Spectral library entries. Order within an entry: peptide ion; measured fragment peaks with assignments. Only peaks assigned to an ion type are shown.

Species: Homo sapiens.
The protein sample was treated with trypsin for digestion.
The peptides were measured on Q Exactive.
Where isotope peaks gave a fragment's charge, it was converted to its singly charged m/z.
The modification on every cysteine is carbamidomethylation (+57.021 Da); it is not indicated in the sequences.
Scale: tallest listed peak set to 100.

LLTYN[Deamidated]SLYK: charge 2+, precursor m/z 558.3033
```text
199.180 [100] a2
201.123 [3] SL internal
203.066 [10] N[Deamidated]S internal
215.138 [8] LT internal
227.175 [22] b2
237.123 [38] TY-CO internal
247.107 [8] TY-H2O internal
265.118 [21] TY internal
279.097 [5] YN[Deamidated] internal
292.164 [4] y2-H2O
298.139 [14] N[Deamidated]SL-H2O internal
310.176 [61] y2
310.210 [2] b3-H2O
316.149 [5] N[Deamidated]SL internal
348.119 [11] YN[Deamidated]S-H2O internal
366.128 [17] YN[Deamidated]S internal
380.144 [22] TYN[Deamidated] internal
423.260 [13] y3
467.179 [19] TYN[Deamidated]S internal
479.210 [4] YN[Deamidated]SL internal
510.291 [33] y4
625.320 [23] y5
675.333 [7] b6-H2O
788.379 [23] y6
889.431 [65] y7
1002.507 [8] y8
```
Match confidence: very strong

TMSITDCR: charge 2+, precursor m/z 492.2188
```text
199.072 [1] TD-H2O internal
201.123 [7] SI internal
205.100 [49] a2
217.082 [1] TD internal
219.079 [2] MS internal
233.095 [10] b2
276.065 [2] DC internal
302.116 [7] b3-H2O
318.122 [14] y2-NH3
320.127 [4] b3
335.149 [100] y2
433.149 [3] y3-NH3
450.176 [6] y3
534.197 [6] y4-NH3
551.223 [27] y4
664.306 [14] y5
733.329 [3] y6-H2O
734.320 [2] y6-NH3
751.339 [91] y6
882.383 [4] y7
```
Match confidence: very strong

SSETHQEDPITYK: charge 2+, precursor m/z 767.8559
```text
310.176 [57] y2
312.190 [14] PIT internal
411.224 [58] y3
496.215 [13] ETHQ internal
510.194 [26] HQED internal
514.225 [23] a5
524.209 [14] b5-H2O
542.220 [21] b5
621.362 [78] y5
670.278 [31] b6
799.319 [15] b7
896.337 [37] b8-H2O
914.349 [100] b8
976.469 [11] y8-NH3
1124.487 [11] b10
1207.519 [11] b11-H2O
```
Match confidence: very strong